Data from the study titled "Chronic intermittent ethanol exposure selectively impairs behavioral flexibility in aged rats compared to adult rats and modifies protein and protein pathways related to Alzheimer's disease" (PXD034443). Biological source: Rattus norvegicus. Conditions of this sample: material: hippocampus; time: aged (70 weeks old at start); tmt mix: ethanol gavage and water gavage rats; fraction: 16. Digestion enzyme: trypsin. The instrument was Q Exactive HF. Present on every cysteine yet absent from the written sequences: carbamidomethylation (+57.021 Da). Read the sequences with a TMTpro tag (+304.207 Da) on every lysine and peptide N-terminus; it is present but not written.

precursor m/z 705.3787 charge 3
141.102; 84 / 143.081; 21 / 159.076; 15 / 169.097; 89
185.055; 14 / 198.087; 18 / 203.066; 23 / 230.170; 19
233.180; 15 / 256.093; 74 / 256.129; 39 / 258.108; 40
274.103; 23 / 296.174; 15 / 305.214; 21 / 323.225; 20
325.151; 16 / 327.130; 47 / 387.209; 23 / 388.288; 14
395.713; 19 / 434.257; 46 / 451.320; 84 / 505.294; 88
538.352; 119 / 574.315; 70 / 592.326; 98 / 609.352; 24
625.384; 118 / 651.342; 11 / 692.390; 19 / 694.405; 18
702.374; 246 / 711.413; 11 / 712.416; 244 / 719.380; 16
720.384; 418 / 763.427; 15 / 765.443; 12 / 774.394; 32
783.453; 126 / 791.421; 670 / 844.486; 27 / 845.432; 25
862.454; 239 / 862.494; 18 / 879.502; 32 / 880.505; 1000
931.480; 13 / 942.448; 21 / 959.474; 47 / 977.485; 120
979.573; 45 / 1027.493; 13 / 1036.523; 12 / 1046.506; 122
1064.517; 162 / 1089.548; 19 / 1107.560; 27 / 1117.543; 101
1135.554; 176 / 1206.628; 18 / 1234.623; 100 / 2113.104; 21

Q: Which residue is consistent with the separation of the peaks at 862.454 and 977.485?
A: The observed gap, 115.031, agrees with the residue mass of aspartate (D), 115.027.

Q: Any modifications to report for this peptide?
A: None.

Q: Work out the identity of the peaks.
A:
880.505	y6+
791.421	b5+
720.384	b4+
702.374	b4-H2O+
712.416	y4+
862.454	b6+
1135.554	b9+
1064.517	b8+
783.453	y5+
1046.506	b8-H2O+
977.485	b7+
538.352	y2+
625.384	y3+
1117.543	b9-H2O+
1234.623	b10+
592.326	b3+
169.097	int. PA
505.294	b2+
141.102	int. PA-CO
451.320	y1+
256.093	int. ADS-H2O
574.315	b3-H2O+
959.474	b7-H2O+
434.257	b1+
979.573	y7+
258.108	int. AAD
256.129	int. PAS
774.394	b5-NH3+
1107.560	a9+
845.432	b6-NH3+
274.103	int. ADS
203.066	int. DS
305.214	intact tag
143.081	int. AA
692.390	a4+
694.405	y4-H2O+
862.494	y6-H2O+
1206.628	a10+
159.076	int. AS
763.427	a5+
185.055	int. DS-H2O
1036.523	a8+
765.443	y5-H2O+

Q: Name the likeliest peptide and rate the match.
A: {"EASQAADSAVPASSSK": "99%"}

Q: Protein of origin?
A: Microtubule-associated protein 1A (Map1a, P34926), residues 783 to 798 (not unique: other genes encoding it, 1).

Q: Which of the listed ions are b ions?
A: b1, b2, b3, b4, b5, b6, b7, b8, b9 and b10.

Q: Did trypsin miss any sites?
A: It has none.

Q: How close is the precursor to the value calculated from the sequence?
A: Calculated m/z 705.3789 implies an error of -0.3 ppm.